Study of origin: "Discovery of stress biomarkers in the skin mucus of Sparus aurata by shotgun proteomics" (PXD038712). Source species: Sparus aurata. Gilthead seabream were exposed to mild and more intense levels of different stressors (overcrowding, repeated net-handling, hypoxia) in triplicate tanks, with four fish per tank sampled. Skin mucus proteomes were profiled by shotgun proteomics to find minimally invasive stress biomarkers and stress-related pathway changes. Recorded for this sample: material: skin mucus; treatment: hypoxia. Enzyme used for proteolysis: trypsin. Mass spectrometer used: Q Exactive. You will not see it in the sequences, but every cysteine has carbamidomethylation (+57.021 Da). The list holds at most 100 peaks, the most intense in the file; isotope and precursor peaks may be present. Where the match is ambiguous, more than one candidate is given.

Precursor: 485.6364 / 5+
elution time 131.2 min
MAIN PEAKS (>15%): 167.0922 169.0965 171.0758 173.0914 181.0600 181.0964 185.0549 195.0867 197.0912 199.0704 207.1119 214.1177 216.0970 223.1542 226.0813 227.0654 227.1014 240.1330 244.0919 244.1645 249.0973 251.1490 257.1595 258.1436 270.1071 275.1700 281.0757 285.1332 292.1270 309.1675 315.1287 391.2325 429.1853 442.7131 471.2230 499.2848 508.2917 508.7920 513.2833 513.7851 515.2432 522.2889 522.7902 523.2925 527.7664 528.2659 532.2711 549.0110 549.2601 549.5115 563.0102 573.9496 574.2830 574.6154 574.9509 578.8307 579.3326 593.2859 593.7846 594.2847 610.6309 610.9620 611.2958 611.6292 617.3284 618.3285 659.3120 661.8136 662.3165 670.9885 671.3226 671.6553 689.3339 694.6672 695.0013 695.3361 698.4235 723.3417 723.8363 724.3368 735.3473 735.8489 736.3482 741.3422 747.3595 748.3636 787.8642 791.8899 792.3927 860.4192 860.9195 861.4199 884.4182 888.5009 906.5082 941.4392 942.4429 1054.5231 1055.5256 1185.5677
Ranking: {"VNEAYQHLFHMLGHSQQEQK": "99%"}
Modifications: none
Chemical formula: C106H158N32O32S
Calculated monoisotopic mass: 2423.1441 Da
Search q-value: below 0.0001
Protein match: Serpin peptidase inhibitor, clade A (alpha-1 antiproteinase, antitrypsin), member 1 (SERPINA4, A0A671VHN9)
Location: 138-157
Organism: Sparus aurata
Observed mass: 2423.146 Da
Matched peaks: 747.36 [y6]; 258.14 [y2-NH3]; 941.44 [y8]; 574.28 [y14+++ M+1]; 735.35 [y12++]; 573.95 [y14+++]; 860.42 [y14++]; 661.81 [y11++]; 593.29 [y10++]; 695.00 [y17+++ M+1]; 671.32 [y16+++ M+1]; 275.17 [y2]; 197.09 [b2-NH3]; 1054.52 [y9]; 257.16 [y2-H2O]; 860.92 [y14++ M+1]; 735.85 [y12++ M+1]; 792.39 [y13++ M+1]; 791.89 [y13++]; 695.34 [y17+++ M+2]; 748.36 [y6 M+1]; 574.62 [y14+++ M+2]; 214.12 [b2]; 315.13 [internal NEA]; 670.99 [y16+++]; 942.44 [y8 M+1]; 515.24 [y4-NH3]; 593.78 [y10++ M+1]; 528.27 [y13+++]; 532.27 [y4]; 861.42 [y14++ M+2]; 471.22 [y8++]; 527.77 [y9++]; 442.71 [y7++]; 694.67 [y17+++]; 662.32 [y11++ M+1]; 574.95 [y14+++ M+3]; 736.35 [y12++ M+2]; 671.66 [y16+++ M+2]; 1055.53 [y9 M+1]; 1185.57 [y10]; 594.28 [y10++ M+2]; 884.42 [y7]; 429.19 [internal YQH]